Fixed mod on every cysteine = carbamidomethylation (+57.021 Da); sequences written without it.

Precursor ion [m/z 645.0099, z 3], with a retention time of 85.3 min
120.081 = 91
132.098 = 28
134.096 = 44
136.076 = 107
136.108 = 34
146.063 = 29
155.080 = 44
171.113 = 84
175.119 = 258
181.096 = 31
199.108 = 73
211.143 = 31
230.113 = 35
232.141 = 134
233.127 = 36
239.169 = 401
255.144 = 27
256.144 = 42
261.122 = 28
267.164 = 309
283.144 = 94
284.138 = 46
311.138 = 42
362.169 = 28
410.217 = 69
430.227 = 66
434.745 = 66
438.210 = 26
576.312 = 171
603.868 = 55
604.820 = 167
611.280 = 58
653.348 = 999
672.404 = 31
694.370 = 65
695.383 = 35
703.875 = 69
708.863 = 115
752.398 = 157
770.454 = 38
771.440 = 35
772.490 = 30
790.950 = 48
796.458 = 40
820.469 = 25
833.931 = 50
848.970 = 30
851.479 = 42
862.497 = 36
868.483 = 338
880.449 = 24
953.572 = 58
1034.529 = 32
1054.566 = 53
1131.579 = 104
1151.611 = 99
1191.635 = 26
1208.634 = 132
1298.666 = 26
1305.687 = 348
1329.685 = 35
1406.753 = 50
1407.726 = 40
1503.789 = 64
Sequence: (me2+4)-SFYPTPGPWPK(me2+4)SFSDR (confidence 0.90)
Modified residues: a deuterated dimethyl label on the N-terminus and a deuterated dimethyl label on K11
Calculated mass: 1932.0021 Da
Error: +3.0 ppm
Share of listed intensity explained: 78%
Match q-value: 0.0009
Protein match: Microtubule cross-linking factor 3 (Mtcl3, Q6NZL0)
Protein's organism: Mus musculus
Observed mass: 1932.008 Da
Peaks accounted for: 120.081 immonium F | 136.076 immonium Y | 155.080 PG internal | 171.113 PT-CO internal | 175.119 y1 | 181.096 PT-H2O internal | 199.108 PT internal | 233.127 YP-CO internal | 239.169 a2 | 256.144 PW-CO internal | 261.122 YP internal | 267.164 b2 | 283.144 FY-CO internal | 284.138 PW internal | 311.138 FY internal | 362.169 YPT internal | 430.227 b3 | 434.745 y7^2 | 438.210 PGPW internal | 576.312 y9^2 | 604.820 y10^2 | 611.280 y5 | 653.348 y11^2 | 694.370 PK(me2+4)SFSD internal | 703.875 y12^2 | 752.398 y13^2 | 771.440 y6 | 833.931 y14^2 | 868.483 y7 | 1054.566 y8 | 1151.611 y9 | 1208.634 y10 | 1305.687 y11 | 1406.753 y12 | 1503.789 y13

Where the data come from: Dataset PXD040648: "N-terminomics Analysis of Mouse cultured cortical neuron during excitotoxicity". This sample is of Mus musculus origin. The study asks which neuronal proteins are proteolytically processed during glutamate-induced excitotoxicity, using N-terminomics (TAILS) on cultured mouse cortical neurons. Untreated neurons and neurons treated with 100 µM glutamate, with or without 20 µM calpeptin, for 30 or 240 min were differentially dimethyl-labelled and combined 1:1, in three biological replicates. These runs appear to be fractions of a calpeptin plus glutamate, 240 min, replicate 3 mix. Sample conditions: strain: C57BL/6; material: primary cortical neurons (embryonic, 7 days in vitro); medium: neurobasal medium with B27; extract: N-terminal peptide enrichment (TAILS); fraction: fraction 2. Protein digestion was performed with trypsin. Fragmentation by HCD; spectra measured on LTQ Orbitrap.